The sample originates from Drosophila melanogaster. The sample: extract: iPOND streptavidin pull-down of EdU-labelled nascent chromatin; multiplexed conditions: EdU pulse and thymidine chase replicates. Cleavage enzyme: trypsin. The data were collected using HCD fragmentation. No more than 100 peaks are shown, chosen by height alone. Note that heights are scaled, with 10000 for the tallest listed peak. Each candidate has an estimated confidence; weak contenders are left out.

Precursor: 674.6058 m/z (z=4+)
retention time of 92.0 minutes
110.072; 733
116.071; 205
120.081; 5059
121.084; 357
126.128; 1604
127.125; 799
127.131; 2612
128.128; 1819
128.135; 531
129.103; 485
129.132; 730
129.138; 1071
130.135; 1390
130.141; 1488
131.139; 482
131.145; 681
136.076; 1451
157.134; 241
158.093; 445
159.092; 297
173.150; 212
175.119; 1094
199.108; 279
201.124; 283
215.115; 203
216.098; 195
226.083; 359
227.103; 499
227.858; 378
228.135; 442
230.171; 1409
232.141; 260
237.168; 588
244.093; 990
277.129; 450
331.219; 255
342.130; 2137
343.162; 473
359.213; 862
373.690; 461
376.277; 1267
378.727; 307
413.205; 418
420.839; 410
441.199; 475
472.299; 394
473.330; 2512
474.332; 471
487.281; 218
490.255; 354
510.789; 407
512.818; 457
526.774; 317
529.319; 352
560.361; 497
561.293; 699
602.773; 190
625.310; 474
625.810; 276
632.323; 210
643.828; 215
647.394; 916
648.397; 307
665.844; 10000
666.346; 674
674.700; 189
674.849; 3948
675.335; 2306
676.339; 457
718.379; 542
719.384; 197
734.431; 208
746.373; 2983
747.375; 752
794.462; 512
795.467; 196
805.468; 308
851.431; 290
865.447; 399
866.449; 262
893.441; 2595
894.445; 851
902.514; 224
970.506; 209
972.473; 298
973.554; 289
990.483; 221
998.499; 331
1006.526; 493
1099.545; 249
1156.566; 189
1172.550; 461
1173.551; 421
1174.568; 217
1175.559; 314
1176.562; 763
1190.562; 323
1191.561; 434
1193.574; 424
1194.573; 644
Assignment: (+229.16)-EMANAFINEVLPEDVFSSPK(+229.16) (prob. 0.99)
Modifications: a TMT 6/10/11-plex tag on the N-terminus and a TMT 6/10/11-plex tag on K20
Formula: C116[13C]8H193N25[15N]2O37S
Precursor error: -1.5 ppm
Explained intensity: 52%
Observed mass: 2694.394 Da
Residues whose order the peaks leave open: N4-A5, N8-V15
Fragment annotation: 120.081 imm. F, 121.084 imm. F isotope, 126.128 reporter ion, 127.125 reporter ion, 127.131 reporter ion, 128.128 reporter ion, 128.135 reporter ion, 129.132 reporter ion, 129.138 reporter ion, 130.135 reporter ion, 130.141 reporter ion, 131.139 reporter ion, 131.145 reporter ion, 230.171 tag ion, 237.168 y(2) 2+, 331.219 a(1), 342.130 int(PED), 343.162 int(NEV), 359.213 b(1), 376.277 y(1), 441.199 int(PEDV), 473.330 y(2), 474.332 y(2) isotope, 490.255 b(2), 560.361 y(3), 561.293 b(3), 647.394 y(4), 648.397 y(4) isotope, 718.379 a(5), 719.384 a(5) isotope, 746.373 b(5), 747.375 b(5) isotope, 794.462 y(5), 795.467 y(5) isotope, 865.447 a(6), 866.449 a(6) isotope, 893.441 b(6), 894.445 b(6) isotope, 1006.526 b(7)